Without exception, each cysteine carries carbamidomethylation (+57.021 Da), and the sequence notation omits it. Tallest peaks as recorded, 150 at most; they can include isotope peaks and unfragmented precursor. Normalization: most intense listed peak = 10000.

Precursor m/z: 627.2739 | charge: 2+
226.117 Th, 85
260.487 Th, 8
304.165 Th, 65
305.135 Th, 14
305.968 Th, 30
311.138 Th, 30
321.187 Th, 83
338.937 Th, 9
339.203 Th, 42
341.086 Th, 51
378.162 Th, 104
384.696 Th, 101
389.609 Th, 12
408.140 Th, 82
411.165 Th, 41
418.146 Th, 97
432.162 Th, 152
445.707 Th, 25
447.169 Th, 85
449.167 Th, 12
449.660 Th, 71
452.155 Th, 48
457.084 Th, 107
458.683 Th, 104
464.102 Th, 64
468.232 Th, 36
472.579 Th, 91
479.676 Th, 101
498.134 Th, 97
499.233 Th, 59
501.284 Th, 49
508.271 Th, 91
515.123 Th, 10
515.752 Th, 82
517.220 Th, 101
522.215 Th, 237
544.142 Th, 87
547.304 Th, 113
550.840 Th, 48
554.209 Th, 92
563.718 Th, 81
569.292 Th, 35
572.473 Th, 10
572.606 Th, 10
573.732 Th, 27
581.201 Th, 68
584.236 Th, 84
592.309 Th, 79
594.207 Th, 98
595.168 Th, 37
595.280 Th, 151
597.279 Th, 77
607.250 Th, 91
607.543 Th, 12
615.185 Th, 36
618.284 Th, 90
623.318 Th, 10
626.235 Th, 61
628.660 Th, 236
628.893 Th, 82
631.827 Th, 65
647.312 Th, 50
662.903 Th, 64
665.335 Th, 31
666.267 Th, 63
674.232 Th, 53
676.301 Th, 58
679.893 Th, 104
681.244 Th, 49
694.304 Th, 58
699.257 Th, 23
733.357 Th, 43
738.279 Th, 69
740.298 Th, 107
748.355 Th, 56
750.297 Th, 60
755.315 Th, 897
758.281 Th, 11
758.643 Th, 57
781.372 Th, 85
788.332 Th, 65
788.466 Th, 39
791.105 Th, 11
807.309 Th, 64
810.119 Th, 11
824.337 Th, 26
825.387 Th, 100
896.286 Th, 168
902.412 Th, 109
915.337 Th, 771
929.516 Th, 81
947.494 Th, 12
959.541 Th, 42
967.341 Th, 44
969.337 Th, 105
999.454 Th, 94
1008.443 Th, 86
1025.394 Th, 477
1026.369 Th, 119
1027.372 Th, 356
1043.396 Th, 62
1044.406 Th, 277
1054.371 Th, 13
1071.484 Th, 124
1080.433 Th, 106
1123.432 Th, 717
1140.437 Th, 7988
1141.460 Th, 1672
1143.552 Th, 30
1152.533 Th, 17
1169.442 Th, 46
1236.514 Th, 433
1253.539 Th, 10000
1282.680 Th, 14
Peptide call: LPQCCQYER
P(correct): 0.99
PTMs: only the fixed ones
Molecular formula: C51H80N16O17S2
Intensity explained: 73%
Backbone bonds with an ion: 6 of 8
Protein match: DUF3347 domain-containing protein (Fjoh_3064, A5FFD9)
Neutral mass: 1252.533 Da
Ion assignments: 226.117 -> int(PQ) | 304.165 -> y2 | 321.187 -> b3-H2O | 339.203 -> b3 | 378.162 -> y5^2 | 449.167 -> y6-H2O^2 | 449.660 -> y6-NH3^2 | 499.233 -> b4 | 522.215 -> y7^2 | 581.201 -> int(CQYE) | 595.280 -> y4 | 674.232 -> int(PQCCQ) | 738.279 -> y5-NH3 | 755.315 -> y5 | 915.337 -> y6 | 1025.394 -> y7-H2O | 1026.369 -> y7-NH3 | 1043.396 -> y7 | 1123.432 -> y8-NH3 | 1140.437 -> y8 | 1253.539 -> parent

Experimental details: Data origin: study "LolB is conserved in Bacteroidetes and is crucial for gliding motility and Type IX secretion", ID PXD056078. Taxonomy: Flavobacterium johnsoniae. Digest: trypsin. Instrument: timsTOF Pro.